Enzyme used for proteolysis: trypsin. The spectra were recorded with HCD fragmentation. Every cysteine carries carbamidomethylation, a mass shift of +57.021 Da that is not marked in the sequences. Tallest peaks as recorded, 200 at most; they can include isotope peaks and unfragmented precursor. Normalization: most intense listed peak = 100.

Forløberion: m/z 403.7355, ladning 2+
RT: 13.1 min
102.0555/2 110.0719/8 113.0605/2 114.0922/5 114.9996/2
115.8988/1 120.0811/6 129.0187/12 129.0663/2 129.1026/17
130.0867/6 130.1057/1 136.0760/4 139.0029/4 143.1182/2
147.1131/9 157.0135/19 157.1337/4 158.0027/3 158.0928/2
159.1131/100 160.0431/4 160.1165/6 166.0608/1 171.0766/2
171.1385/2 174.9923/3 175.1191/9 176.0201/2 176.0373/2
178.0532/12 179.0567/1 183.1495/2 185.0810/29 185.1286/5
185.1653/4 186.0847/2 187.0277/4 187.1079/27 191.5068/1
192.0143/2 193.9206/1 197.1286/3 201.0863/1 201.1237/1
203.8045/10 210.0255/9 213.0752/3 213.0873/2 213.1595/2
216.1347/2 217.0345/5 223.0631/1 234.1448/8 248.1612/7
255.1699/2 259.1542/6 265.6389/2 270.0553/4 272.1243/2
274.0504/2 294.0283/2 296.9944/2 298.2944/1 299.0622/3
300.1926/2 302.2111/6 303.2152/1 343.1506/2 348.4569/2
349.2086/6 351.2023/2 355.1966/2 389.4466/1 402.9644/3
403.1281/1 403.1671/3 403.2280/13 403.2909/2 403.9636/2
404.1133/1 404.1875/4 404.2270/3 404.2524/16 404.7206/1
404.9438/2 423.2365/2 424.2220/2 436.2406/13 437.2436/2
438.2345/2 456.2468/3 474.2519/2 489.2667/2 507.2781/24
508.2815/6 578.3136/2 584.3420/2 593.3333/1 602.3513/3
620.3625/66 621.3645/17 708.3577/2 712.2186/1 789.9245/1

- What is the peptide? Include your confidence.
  {"SVLASTTK": "very strong"}

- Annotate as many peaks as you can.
  129.10 is y1-18 | 130.09 is y1-17 | 130.11 is y1-18 13C | 147.11 is y1 | 157.13 is internal LA-28 | 159.11 is a2 | 160.12 is a2 13C | 185.13 is internal LA | 185.17 is internal VL-28 | 187.11 is b2 | 213.16 is internal VL | 248.16 is y2 | 300.19 is b3 | 349.21 is y3 | 436.24 is y4 | 437.24 is y4 13C | 489.27 is y5-18 | 507.28 is y5 | 508.28 is y5 13C | 602.35 is y6-18 | 620.36 is y6 | 621.36 is y6 13C

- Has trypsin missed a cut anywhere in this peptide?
  No.

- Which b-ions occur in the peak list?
  b2 and b3.

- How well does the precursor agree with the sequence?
  The deviation from the calculated m/z of 403.7345 is +2.4 ppm.